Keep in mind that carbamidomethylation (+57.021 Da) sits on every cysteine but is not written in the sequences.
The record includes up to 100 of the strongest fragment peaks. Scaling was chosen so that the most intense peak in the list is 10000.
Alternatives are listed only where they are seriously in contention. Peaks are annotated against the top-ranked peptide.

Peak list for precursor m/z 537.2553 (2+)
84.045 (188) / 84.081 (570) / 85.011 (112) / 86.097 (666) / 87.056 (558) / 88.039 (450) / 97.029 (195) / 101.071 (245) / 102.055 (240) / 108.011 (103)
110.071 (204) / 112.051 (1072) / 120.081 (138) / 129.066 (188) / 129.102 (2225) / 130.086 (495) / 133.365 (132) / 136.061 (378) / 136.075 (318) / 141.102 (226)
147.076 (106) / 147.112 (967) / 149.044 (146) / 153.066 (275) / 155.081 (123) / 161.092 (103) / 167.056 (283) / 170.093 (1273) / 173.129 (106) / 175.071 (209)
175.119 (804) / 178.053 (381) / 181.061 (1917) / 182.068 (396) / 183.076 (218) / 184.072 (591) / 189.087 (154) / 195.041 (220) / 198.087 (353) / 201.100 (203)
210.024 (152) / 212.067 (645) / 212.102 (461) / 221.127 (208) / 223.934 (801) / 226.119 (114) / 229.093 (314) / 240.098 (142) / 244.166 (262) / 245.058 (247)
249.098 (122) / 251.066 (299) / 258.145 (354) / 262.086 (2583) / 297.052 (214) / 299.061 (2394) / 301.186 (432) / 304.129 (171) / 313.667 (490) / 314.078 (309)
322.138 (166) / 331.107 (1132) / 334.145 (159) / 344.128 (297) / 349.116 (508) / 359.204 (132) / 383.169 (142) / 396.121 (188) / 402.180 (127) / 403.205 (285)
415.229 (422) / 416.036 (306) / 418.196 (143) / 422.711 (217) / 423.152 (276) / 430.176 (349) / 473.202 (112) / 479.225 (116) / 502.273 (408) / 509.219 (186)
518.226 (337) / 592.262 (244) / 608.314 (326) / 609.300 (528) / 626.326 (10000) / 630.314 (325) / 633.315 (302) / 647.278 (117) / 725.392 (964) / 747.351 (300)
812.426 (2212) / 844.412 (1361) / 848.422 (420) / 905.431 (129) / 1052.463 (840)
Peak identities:
ion	m/z
y1+ +K	147.112
y2+ +P	244.166
y3+ +G	301.186
y4+ +N	415.229
y6+ +PN	626.326
y6++	313.667
y7+ +V	725.392
y8+ +S	812.426
b2+ +NM[Oxidation]	262.086
b3+ +S	349.116
y1-H2O+	129.102
y1-NH3+	130.086
y6-NH3+	609.300
b2-CH4SO+	198.087
b2-NH3+	245.058
b3-H2O+	331.107
b4-H2O+	430.176
a1+	87.056
int. GP	155.081
int. NN-CO	201.100
int. PN	212.102
int. NN	229.093
int. M[Oxidation]SV	334.145
int. PNNG	383.169
immonium K-NH3	84.081
ID: NM[Oxidation]SVPNNGPK, 99%
Modified residues: oxidation on M2; Chemical formula: C43H72N14O16S; Intensity explained: 51%; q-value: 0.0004; Protein: Nucleolar protein NET1 (NET1, P47035); Protein positions: 732-741; Species: Saccharomyces cerevisiae; Measured neutral mass: 1072.496 Da; Order not fixed by the main ion series: N1-M2, P5-N6

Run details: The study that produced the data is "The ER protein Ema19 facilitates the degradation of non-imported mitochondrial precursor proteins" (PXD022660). Species in the dataset: Chlamydomonas reinhardtii and Saccharomyces cerevisiae. Sample conditions: material: cell lysate; medium: full medium with 2% glucose; extract: GFP-Trap co-immunoprecipitation, on-bead tryptic digest. Protein digestion was performed with trypsin. MS/MS acquired on Q Exactive HF. Fragments with a clear isotope pattern were recalculated as singly charged ions.